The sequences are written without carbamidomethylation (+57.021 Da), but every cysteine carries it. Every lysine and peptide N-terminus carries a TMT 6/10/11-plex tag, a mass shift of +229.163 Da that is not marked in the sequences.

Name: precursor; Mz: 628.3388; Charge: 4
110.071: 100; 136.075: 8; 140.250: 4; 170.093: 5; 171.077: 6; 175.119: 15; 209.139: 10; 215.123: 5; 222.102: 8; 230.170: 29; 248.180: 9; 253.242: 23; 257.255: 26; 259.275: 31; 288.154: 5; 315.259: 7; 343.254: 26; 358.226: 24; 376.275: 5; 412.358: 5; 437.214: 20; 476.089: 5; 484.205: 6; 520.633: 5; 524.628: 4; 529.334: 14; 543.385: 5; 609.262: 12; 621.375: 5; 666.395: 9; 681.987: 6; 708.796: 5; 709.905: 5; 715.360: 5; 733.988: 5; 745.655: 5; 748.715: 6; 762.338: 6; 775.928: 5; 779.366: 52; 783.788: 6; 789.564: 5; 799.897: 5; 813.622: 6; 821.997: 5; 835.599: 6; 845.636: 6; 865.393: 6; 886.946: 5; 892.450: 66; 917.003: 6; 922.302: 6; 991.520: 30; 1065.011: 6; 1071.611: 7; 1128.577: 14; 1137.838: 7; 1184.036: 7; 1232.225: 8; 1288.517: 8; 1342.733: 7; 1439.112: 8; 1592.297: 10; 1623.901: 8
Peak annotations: 175.119 [y(1) +R] | 437.214 [y(3) +FD] | 609.262 [y(5) +GD] | 779.366 [y(7) +GI] | 892.450 [y(8) +I] | 991.520 [y(9) +V] | 1128.577 [y(10) +H] | 343.254 [b(1) +I] | 529.334 [b(2) +W] | 666.395 [b(3) +H] | 762.338 [y(7)-NH3] | 315.259 [a(1)] | 110.071 [imm H] | 230.170 [cleaved tag]
Top candidate: IWHSTSLNTLHVIGIGDFDR
P(correct): 99%
Matched intensity: 51%
Cleavages seen: 10 of 19
Protein match: Echinoderm microtubule-associated protein-like 1/2 (MGAL_10B062815, A0A8B6GX62)
Stretches of unproven order: S4-L10, G14-I15, G16-D17, F18-D19

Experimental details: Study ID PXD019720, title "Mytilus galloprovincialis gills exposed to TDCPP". The sample analysed here came from Mytilus galloprovincialis. The sample: run type: fraction series; material: gills; mixed conditions: control, solvent control (acetone) and TDCPP 10 µg/L at 7 and 28 days; extract: high pH reversed-phase peptide fraction; fraction: fraction 8. The sample was digested using trypsin. For these measurements the instrument was LTQ Orbitrap Elite.